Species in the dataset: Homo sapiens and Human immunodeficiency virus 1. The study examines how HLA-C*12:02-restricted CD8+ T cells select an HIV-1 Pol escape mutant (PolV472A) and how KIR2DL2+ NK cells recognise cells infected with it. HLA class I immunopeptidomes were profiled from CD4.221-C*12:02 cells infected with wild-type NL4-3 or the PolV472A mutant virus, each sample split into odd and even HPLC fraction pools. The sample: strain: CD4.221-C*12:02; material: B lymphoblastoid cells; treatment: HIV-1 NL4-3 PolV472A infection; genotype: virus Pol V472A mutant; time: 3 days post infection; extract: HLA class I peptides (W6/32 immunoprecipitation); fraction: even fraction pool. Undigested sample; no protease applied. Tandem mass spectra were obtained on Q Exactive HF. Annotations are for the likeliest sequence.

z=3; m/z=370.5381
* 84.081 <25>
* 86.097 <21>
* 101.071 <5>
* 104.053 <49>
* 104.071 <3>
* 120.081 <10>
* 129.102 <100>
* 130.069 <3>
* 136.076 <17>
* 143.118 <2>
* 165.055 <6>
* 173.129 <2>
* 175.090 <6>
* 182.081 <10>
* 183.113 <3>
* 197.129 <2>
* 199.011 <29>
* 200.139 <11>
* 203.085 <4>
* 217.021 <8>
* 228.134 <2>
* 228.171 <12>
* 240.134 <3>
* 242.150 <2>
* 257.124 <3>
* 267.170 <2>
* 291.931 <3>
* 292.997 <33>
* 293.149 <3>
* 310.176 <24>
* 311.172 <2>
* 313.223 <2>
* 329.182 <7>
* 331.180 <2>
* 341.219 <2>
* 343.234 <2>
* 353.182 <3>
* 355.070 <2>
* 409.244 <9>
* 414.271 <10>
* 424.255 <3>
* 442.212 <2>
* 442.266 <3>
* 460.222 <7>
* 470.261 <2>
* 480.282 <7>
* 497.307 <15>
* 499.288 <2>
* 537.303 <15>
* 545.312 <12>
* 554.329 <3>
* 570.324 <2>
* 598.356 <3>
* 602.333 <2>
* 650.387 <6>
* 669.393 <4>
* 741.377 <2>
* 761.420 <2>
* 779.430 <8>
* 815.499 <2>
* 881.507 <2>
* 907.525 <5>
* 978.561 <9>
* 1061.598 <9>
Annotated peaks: [(182.081, "y_1"), (310.176, "y_2"), (409.244, "y_3"), (480.282, "y_4"), (537.303, "y_5"), (650.387, "y_6"), (779.430, "y_7"), (907.525, "y_8"), (978.561, "y_9"), (203.085, "b_2"), (331.180, "b_3"), (460.222, "b_4"), (293.149, "y_2-NH3"), (761.420, "y_7-H2O"), (442.212, "b_4-H2O"), (175.090, "a_2"), (228.134, "internal-GAV"), (242.150, "internal-IGA"), (311.172, "internal-AKE-H2O"), (329.182, "internal-AKE"), (341.219, "internal-IGAV"), (442.266, "internal-AKEI"), (84.081, "Imm-K-NH3"), (86.097, "Imm-L/I"), (104.053, "Imm-M"), (136.076, "Imm-Y")]
Sequence: MAKEIGAVKY
Est. probability: 0.99
Mods: none
Chemical formula: C50H84N12O14S
Calculated monoisotopic mass: 1108.5951 Da
Precursor mass error: -2.3 ppm
Cleavages seen: 9 of 9
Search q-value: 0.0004
Source protein: Ras-related C3 botulinum toxin substrate 1 (RAC1, P63000)
Position in protein: 145-154
Order not shown by the fragments: none